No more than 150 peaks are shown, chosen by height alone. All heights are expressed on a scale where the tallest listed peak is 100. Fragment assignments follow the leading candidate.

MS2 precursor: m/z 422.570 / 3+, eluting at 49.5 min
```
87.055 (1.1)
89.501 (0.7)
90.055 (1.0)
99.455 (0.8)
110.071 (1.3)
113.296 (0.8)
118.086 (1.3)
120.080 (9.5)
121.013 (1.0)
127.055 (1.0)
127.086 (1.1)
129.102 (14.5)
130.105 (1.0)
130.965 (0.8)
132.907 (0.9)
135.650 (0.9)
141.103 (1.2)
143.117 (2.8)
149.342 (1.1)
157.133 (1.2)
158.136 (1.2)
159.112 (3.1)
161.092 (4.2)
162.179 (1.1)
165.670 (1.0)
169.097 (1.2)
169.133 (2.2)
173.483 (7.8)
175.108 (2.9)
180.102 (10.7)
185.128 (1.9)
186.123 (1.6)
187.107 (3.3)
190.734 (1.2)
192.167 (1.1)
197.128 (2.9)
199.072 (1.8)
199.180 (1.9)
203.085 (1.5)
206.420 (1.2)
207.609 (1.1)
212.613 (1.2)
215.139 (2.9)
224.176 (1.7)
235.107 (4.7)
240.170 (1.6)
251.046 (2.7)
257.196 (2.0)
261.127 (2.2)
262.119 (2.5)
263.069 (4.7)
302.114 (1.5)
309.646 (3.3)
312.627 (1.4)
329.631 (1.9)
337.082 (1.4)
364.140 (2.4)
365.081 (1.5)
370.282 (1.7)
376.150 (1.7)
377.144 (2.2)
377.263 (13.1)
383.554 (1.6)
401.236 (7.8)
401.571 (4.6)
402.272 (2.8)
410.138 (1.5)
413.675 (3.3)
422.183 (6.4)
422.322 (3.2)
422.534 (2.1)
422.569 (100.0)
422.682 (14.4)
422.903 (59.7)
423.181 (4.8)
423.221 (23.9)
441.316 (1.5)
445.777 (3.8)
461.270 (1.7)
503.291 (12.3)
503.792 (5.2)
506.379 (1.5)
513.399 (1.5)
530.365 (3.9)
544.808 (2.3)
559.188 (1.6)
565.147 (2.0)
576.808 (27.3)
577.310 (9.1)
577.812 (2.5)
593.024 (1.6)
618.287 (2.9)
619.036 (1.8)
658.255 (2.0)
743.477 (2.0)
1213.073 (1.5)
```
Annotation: 90.055 = y1+ | 161.092 = y2+ | 402.272 = y4+ | 530.365 = y5+ | 743.477 = y7+ | 445.777 = y8++ | 503.291 = y9++ | 576.808 = y10++ | 261.127 = b2+ | 376.150 = b3+ | 544.808 = y10-CH4SO++ | 197.128 = b2-CH4SO+ | 401.236 = p-CH4SO+++ | 422.569 = p+++ | 370.282 = internal-KKL | 377.144 = internal-DFN | 410.138 = internal-M(+15.99)DF | 441.316 = internal-KKLA | 87.055 = imm. N | 120.080 = imm. F | 401.571 = p-CH4SO+++ M+1 | 422.903 = p+++ M+1 | 503.792 = y9++ M+1 | 577.310 = y10++ M+1 | 577.812 = y10++ M+2
Best match: IM(+15.99)DFNVKKLAA
How sure: high
Elemental formula: C57H96N14O16S | Intensity explained: 57% | Bonds covered: 8 of 10 | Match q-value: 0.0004 | Protein: Endophilin-B1 (SH3GLB1, Q9Y371) | Location: 3-13 | Organism: Homo sapiens | Precursor neutral mass: 1264.688 Da | Order taken from the database: N5-V6, K8-L9

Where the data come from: Organism of origin: Homo sapiens. The sample: run type: fraction series; strain: SK-N-MC expressing HLA-A*02:01; material: cells; health: Ewing sarcoma; treatment: interferon gamma; dose: 100 IU/mL; time: 24 h; extract: HLA class I peptides (bb7.2 immunoprecipitation); fraction: 2. The peptides were analyzed without enzymatic digestion. The instrument was Orbitrap Fusion, and the fragmentation method was HCD.